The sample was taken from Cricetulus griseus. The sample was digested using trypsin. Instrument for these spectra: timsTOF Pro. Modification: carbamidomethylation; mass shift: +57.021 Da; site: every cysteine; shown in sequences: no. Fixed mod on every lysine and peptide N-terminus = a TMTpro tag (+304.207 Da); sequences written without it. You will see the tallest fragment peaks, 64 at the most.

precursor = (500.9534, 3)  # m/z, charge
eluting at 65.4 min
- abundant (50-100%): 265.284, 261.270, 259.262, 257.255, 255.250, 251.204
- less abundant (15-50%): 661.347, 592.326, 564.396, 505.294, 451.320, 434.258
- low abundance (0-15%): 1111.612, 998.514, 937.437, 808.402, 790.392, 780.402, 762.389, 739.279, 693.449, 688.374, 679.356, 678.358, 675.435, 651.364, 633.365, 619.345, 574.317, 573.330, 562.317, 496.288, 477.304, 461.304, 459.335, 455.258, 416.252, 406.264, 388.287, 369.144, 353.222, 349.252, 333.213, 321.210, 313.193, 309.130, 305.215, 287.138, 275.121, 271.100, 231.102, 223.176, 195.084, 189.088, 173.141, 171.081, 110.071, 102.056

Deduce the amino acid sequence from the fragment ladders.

Charge 3+ and m/z 500.9534 put the neutral mass of the precursor at 1499.838 Da.

y ladder from the C-terminus, baseline water + proton = 19.018:
y1 451.320: +432.302 = K(+304.21)
y2 564.396: +113.076 = L/I
y3 693.449: +129.053 = E
From the last y ion to the intact peptide (MH+): 807.40 = a gap that this step does not resolve

From the N-terminus, the b series, with one proton (1.007) as its origin:
b1 434.258: +433.251 = E with the terminal +304.21
b2 505.294: +71.036 = A
b3 592.326: +87.032 = S
b4 679.356: +87.030 = S
b5 808.402: +129.046 = E
b6 937.437: +129.035 = E
End of the b ladder to MH+ - H2O: 545.40 = a mass that would fit K(+304.21) + L/I

The peptide comes out as EASSEELK, calculated mass 1499.833 Da. These steps cannot tell L from I.

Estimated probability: 99%
Fragment ions: 451.320 y1; 564.396 y2; 693.449 y3; 455.258 y5++; 434.258 b1; 505.294 b2; 592.326 b3; 679.356 b4; 808.402 b5; 937.437 b6; 675.435 y3-H2O; 574.317 b3-H2O; 661.347 b4-H2O; 790.392 b5-H2O; 406.264 a1; 477.304 a2; 651.364 a4; 780.402 a5; 102.056 imm. E; 305.215 tag ion